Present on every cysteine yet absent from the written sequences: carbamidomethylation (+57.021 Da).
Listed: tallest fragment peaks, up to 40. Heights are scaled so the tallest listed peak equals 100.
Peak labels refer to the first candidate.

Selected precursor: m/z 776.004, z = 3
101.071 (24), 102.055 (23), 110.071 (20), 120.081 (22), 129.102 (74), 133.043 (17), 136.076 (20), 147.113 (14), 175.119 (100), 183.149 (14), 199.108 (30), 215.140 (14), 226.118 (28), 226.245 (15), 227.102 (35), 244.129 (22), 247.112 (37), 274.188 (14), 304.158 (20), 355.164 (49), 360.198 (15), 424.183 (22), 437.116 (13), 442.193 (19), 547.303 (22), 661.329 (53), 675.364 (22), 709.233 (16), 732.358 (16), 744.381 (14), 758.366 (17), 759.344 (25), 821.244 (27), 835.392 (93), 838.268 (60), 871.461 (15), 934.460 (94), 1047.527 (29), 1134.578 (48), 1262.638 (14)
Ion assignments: y1+ (175.119) | y2+ (274.188) | y4+ (547.303) | y5+ (675.364) | y6+ (835.392) | y7+ (934.460) | y9+ (1134.578) | y10+ (1262.638) | b3+ (437.116) | b6+ (709.233) | b7+ (838.268) | b7-NH3+ (821.244) | a1+ (133.043) | internal EP-CO (199.108) | internal EP (227.102) | internal PEQ (355.164) | internal PEQS (442.193) | imm Q (101.071) | imm E (102.055)
Sequence: CM(ox)ENSAEPEQSLVCQCLVR
Confidence: 0.99
Formula: C91H152N28O35S4
Calculated monoisotopic mass: 2324.9858 Da
Matched intensity: 59%
Cleavages seen: 11 of 18
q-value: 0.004
Measured neutral mass: 2324.990 Da
Specificity: one end was not made by the enzyme
Order taken from the database: C1-E3, N4-A6, P8-E9, S11-L12, C16-L17

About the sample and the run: Cleaved with trypsin. Instrument for these spectra: Orbitrap Exploris 480.